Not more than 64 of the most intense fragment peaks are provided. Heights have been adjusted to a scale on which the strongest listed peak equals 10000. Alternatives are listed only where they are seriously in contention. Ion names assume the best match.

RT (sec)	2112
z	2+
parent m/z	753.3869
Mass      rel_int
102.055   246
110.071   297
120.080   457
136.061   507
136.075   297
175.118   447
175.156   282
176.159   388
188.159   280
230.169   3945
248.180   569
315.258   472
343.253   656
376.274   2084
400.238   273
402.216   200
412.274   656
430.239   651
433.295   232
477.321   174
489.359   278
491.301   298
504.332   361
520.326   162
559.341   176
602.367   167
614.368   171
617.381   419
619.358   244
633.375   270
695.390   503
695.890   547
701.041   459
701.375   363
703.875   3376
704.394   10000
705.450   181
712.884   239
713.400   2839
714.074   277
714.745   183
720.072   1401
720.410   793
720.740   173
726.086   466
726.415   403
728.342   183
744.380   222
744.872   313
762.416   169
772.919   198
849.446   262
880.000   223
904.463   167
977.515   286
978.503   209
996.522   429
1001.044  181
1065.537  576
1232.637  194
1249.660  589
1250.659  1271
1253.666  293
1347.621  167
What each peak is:
mz,ion
376.274,y1
504.332,y2
633.375,y3
762.416,y4
849.446,y5
996.522,y6
343.253,b1
978.503,y6-H2O
1065.537,y7-H3PO4
412.274,b2-H3PO4
559.341,b3-H3PO4
904.463,b6-H3PO4
315.258,a1
704.394,prec-H3PO4++
744.380,prec-H2O++
744.872,prec-NH3++
102.055,imm(E)
120.080,imm(F)
230.169,whole tag
Assignment: [TMT6plex]-LS[Phospho]FSEEQK[TMT6plex] (confidence 99%)
Modified residues: a TMT 6/10/11-plex tag on the N-terminus, phosphorylation on S2 and a TMT 6/10/11-plex tag on K8
Theoretical neutral mass: 1504.7580 Da
Mass error: +0.8 ppm
Share of listed intensity explained: 49%
Backbone bonds with an ion: 7 of 7
From protein: Glutamyl-tRNA(Gln) amidotransferase subunit C 1 (gatC1, P58251)
Protein positions: 17-24
Precursor neutral mass: 1504.759 Da
Order not fixed by the main ion series: none

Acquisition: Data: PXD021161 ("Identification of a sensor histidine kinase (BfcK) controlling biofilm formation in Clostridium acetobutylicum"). The material is from Clostridium acetobutylicum. Phosphoproteomic comparison of Clostridium acetobutylicum strains, including a histidine kinase (bfcK) disruptant that loses biofilm formation, grown in P2 medium. Cells were sampled at 12 h (exponential) and 36 h (solventogenesis) and analysed by TMT-labelled proteomics and phosphoproteomics. Cells ground in liquid nitrogen, lysed in urea, trypsin digested, TMT labelled, high-pH reverse-phase fractionation, IMAC phosphopeptide enrichment, LC-MS/MS on Q Exactive. The peptides result from digestion with trypsin. Data were collected with HCD fragmentation on Q Exactive.